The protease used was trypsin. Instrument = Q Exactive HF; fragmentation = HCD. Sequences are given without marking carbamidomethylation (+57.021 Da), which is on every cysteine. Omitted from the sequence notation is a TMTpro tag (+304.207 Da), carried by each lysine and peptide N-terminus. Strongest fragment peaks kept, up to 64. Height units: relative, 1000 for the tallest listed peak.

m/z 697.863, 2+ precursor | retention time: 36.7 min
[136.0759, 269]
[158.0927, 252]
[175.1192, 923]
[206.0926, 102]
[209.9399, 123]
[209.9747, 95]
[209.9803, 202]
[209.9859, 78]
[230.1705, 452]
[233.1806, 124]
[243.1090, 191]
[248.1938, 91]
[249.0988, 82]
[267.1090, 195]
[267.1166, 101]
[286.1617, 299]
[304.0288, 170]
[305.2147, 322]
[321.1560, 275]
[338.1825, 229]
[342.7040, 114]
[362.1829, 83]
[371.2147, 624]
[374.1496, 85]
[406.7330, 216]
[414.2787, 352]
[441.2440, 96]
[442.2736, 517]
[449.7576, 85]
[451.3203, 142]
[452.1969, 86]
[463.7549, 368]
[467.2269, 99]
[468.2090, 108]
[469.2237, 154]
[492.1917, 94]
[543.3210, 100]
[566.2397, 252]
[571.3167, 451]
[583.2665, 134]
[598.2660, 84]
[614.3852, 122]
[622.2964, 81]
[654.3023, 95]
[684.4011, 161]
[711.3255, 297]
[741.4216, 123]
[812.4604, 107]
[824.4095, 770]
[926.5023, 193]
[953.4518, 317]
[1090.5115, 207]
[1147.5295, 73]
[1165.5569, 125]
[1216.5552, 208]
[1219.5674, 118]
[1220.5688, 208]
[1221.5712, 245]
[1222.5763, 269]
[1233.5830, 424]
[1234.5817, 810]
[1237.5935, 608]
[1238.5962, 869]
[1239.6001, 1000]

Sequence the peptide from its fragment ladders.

The precursor sits at m/z 697.863 with charge 2+, so the neutral mass is 1393.711 Da.

y ions, from the C-terminus, starting at water plus a proton (19.018):
y1 175.1192: +156.1014 = R
y2 338.1825: +163.0633 = Y
y3 469.2237: +131.0412 = M
y4 583.2665: +114.0428 = N
y5 654.3023: +71.0358 = A
y6 711.3255: +57.0232 = G
y7 824.4095: +113.0840 = L/I
y8 953.4518: +129.0423 = E
Mass difference, last y ion to MH+: 441.27 = H with the terminal +304.21

b series | from N-terminus | start H+ (1.007):
b1 442.2736: +441.2663 = H with the terminal +304.21
b2 571.3167: +129.0431 = E
b3 684.4011: +113.0844 = L/I
b4 741.4216: +57.0205 = G
b5 812.4604: +71.0388 = A
b6 926.5023: +114.0419 = N
From the last b ion to the whole peptide (MH+ - H2O): 450.21 = a gap that this step does not resolve

HELGANMYR, calculated mass 1393.710 Da, is the peptide that was matched. The steps do not tell L from I, so the letters chosen there are not shown by the ladders.

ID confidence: secure
Annotated peaks:
immonium Y 136.0759
y1-17 158.0927
y1 175.1192
internal-GAN 243.1090
intact tag 305.2147
y2-17 321.1560
y2 338.1825
b4^2 371.2147
internal-GANM 374.1496
b5^2 406.7330
a1 414.2787
b1 442.2736
y3-17 452.1969
b6^2 463.7549
y3 469.2237
a2 543.3210
y4-17 566.2397
b2 571.3167
y4 583.2665
y5 654.3023
b3 684.4011
y6 711.3255
b4 741.4216
b5 812.4604
y7 824.4095
b6 926.5023
y8 953.4518